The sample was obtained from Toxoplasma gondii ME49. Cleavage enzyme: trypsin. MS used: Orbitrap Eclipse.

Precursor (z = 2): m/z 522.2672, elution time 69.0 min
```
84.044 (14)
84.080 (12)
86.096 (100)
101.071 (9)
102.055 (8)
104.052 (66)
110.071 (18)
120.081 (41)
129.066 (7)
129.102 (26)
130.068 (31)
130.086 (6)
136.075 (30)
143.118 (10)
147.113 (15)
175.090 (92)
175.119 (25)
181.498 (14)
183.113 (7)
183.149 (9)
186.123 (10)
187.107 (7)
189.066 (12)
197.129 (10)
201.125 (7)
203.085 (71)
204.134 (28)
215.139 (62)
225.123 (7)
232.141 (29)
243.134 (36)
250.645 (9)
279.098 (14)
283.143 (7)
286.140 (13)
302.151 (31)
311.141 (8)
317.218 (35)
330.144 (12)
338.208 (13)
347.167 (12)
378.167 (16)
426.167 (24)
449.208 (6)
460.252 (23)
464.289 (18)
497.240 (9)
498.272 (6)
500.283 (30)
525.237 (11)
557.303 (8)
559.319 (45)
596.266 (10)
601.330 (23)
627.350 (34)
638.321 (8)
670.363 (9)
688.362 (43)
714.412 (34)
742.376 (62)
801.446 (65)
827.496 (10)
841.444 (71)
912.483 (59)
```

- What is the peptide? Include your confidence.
  - MAVDYFIGK - secure

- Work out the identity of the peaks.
  84.080	K-NH3 immonium
86.096	L/I immonium
104.052	M immonium
120.081	F immonium
129.102	y1-H2O
130.086	y1-NH3
136.075	Y immonium
147.113	y1
175.090	a2
186.123	y2-H2O
187.107	y2-NH3
203.085	b2
204.134	y2
279.098	int DY
283.143	int YF-CO
286.140	int AVD
302.151	b3
311.141	int YF
317.218	y3
378.167	int VDY
426.167	int DYF
464.289	y4
525.237	int VDYF
627.350	y5
742.376	y6
841.444	y7
912.483	y8

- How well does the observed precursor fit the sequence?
  The error is +3.9 ppm, given a calculated m/z of 522.2652.

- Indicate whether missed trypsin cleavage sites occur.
  Missed cleavages: none.